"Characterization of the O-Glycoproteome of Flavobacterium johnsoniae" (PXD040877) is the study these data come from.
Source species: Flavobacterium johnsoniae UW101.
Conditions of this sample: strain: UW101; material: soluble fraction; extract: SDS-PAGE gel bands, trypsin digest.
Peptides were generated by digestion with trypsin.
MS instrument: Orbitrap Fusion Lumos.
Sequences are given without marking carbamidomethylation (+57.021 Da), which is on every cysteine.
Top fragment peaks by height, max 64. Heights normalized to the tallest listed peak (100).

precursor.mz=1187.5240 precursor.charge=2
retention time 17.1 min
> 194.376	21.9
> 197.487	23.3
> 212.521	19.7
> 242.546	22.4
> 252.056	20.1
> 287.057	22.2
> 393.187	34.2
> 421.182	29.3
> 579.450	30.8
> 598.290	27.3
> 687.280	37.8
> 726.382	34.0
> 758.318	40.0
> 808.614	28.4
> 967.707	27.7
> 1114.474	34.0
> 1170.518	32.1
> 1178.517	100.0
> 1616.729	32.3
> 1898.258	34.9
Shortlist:
1. (+26.02)-EAGHHEAAEASHEEHKGGEHAK (prob. 40%)
Peak labels: 393.19 = a4; 421.18 = b4; 598.29 = y6; 687.28 = b6; 726.38 = y7; 758.32 = b7; 1114.47 = b21^2; 1178.52 = prec-H2O^2; 1616.73 = y15